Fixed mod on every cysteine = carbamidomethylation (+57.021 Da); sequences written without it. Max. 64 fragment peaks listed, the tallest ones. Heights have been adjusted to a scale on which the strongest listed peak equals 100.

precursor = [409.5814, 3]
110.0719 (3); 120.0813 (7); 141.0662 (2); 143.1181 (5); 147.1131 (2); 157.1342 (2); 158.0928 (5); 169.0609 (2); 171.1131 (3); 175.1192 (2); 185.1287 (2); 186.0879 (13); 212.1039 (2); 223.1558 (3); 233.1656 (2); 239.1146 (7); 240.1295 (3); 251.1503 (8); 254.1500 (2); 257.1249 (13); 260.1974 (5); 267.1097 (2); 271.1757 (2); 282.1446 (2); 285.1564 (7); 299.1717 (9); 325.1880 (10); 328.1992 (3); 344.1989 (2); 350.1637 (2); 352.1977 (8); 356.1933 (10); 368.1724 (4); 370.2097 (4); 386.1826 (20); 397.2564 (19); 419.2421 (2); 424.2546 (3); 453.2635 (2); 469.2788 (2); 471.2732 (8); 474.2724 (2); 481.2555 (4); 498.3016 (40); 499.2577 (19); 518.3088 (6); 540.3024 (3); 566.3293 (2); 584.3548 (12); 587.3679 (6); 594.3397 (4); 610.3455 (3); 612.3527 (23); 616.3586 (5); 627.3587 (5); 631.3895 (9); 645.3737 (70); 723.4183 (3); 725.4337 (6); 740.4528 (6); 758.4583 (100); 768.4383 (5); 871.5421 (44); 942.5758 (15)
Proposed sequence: VANALLFTHLK (near certain)
Calculated mass: 1225.7183 Da
Precursor error: +3.3 ppm
Explained intensity: 73%
Bonds covered: 9 of 10
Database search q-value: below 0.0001
Taxon: Toxoplasma gondii
Order not fixed by the main ion series: V1-A2
Interpreted peaks: 110.07 immonium H, 120.08 immonium F, 143.12 a2, 147.11 y1, 157.13 AL-CO internal, 158.09 AN-CO internal, 171.11 b2, 185.13 AL internal, 186.09 AN internal, 223.16 HL-CO internal, 239.11 TH internal, 251.15 HL internal, 257.12 ANA internal, 260.20 y2, 285.16 b3, 299.17 NAL internal, 328.20 a4, 352.20 THL internal, 356.19 b4, 368.17 FTH-H2O internal, 370.21 ANAL internal, 386.18 FTH internal, 397.26 y3, 469.28 b5, 498.30 y4, 627.36 y5-H2O, 645.37 y5, 740.45 y6-H2O, 758.46 y6, 871.54 y7, 942.58 y8

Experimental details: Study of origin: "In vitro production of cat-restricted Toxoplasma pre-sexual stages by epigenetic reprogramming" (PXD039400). The study's record names Homo sapiens and Toxoplasma gondii RH. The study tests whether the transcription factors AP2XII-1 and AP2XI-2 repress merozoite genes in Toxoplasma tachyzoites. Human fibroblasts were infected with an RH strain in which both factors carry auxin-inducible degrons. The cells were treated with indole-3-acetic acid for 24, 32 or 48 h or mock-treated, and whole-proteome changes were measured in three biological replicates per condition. Proteins were subjected to digestion with trypsin. Data acquired on Q Exactive HF.